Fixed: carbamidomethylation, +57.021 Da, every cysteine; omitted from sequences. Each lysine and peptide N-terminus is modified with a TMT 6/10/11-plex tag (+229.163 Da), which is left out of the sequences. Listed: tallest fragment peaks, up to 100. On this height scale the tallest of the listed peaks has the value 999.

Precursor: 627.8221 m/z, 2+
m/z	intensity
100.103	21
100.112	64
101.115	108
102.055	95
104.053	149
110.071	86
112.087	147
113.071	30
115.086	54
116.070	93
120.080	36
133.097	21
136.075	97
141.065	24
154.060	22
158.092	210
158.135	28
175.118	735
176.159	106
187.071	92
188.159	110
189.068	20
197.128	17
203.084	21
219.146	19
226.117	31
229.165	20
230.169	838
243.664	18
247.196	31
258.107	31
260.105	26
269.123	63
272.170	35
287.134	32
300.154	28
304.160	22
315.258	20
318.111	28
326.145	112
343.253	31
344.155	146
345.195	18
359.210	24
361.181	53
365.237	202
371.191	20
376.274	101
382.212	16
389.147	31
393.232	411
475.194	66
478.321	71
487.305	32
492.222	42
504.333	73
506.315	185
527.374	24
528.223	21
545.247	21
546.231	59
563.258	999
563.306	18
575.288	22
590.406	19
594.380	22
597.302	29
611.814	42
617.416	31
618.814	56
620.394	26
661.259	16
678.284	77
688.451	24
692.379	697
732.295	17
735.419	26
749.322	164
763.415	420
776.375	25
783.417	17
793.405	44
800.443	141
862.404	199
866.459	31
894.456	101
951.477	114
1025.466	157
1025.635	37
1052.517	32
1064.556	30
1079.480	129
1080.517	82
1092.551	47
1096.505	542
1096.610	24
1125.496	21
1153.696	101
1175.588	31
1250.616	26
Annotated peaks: 102.055: Imm-E, 104.053: Imm-M, 112.087: Imm-R-NH3, 136.075: Imm-Y, 158.092: y1-NH3, 175.118: y1, 187.071: int(AD), 189.068: int(MG), 203.084: int(AM), 230.169: tag ion, 258.107: int(ADA), 260.105: int(AMG), 287.134: y2-NH3, 300.154: int(IAD), 304.160: y2, 318.111: int(DAM), 344.155: y3-NH3, 361.181: y3, 365.237: a1, 371.191: int(IADA), 389.147: int(ADAM), 393.232: b1, 475.194: y4-NH3, 478.321: a2, 492.222: y4, 506.315: b2, 545.247: y5-H2O, 546.231: y5-NH3, 563.258: y5, 618.814: parent-H2O^2+, 661.259: y6-NH3, 678.284: y6, 692.379: b4, 732.295: y7-NH3, 735.419: a5, 749.322: y7, 763.415: b5, 862.404: y8, 866.459: a6, 894.456: b6, 951.477: b7, 1052.517: a8, 1080.517: b8
Ranked matches:
1. YIADAMGER (confidence 0.99)
Modifications: only the fixed ones
Elemental formula: C51[13C]4H88N13[15N]O17S
Cleavages seen: 8 of 8
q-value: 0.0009
Order taken from the database: none

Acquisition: Taxonomy: Nematostella vectensis. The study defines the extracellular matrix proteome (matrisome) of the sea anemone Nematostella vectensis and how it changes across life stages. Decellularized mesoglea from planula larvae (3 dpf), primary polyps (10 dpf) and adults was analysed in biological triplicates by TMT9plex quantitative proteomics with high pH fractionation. Mesoglea decellularized with N-lauryl-sarcosinate and water washes; proteins solubilized in 1 M DTT at 90 °C, TCA precipitated, SP3 trypsin digestion, TMT10plex labelling pooled as TMT9plex, offline high pH RP fractionation, LC-MS/MS on Q Exactive. Conditions of this sample: material: decellularized mesoglea (extracellular matrix). enzyme=trypsin. For these measurements the instrument was Q Exactive.